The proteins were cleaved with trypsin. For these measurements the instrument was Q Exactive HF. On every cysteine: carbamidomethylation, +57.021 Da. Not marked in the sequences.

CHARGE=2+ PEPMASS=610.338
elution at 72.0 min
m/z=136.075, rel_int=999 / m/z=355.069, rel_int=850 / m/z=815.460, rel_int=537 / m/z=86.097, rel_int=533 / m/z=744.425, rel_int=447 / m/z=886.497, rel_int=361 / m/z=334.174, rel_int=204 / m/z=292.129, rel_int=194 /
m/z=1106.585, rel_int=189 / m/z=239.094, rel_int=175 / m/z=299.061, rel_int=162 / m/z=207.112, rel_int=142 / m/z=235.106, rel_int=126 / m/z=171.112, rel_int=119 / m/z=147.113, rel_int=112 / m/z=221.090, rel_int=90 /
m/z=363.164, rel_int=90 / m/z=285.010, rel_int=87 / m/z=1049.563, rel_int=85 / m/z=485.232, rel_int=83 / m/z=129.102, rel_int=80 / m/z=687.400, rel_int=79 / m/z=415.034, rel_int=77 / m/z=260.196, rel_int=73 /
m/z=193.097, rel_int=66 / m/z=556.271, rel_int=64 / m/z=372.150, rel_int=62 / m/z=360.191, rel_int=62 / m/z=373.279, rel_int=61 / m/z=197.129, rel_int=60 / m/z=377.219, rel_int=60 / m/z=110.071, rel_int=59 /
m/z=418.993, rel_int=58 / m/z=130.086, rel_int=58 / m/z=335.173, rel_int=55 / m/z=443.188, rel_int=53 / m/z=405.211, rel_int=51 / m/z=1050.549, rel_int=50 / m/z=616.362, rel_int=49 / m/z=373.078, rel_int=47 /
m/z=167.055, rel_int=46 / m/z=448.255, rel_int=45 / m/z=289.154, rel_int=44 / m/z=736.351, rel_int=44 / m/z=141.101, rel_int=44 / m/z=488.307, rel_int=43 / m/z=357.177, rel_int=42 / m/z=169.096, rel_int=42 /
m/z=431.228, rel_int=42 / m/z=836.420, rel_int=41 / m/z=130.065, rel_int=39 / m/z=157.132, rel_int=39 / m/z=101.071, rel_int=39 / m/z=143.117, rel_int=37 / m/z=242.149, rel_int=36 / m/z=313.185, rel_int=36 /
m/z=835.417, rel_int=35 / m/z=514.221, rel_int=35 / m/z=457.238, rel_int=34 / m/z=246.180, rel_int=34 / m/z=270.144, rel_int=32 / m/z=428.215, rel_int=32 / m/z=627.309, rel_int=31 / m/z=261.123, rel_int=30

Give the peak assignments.
86.097 is immonium L/I, 101.071 is immonium Q, 129.102 is y1-H2O, 130.086 is y1-NH3, 136.075 is immonium Y, 143.117 is a2, 147.113 is y1, 171.112 is b2, 193.097 is GY-CO internal, 207.112 is YA-CO internal, 221.090 is GY internal, 235.106 is YA internal, 260.196 is y2, 292.129 is GYA internal, 334.174 is b3, 357.177 is QDI internal, 363.164 is GYAA internal, 372.150 is GAQD internal, 373.279 is y3, 405.211 is b4, 428.215 is AQDI internal, 488.307 is y4, 616.362 is y5, 687.400 is y6, 744.425 is y7, 815.460 is y8, 886.497 is y9, 1049.563 is y10, 1106.585 is y11

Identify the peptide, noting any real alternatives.
- IGYAAGAQDIIK - near certain
Likely also present: APTLVTEEMVK/2 at m/z 609.33, with 169.096 is b2, 246.180 is y2, 270.144 is b3, 377.219 is y3, 736.351 is y6, 835.417 is y7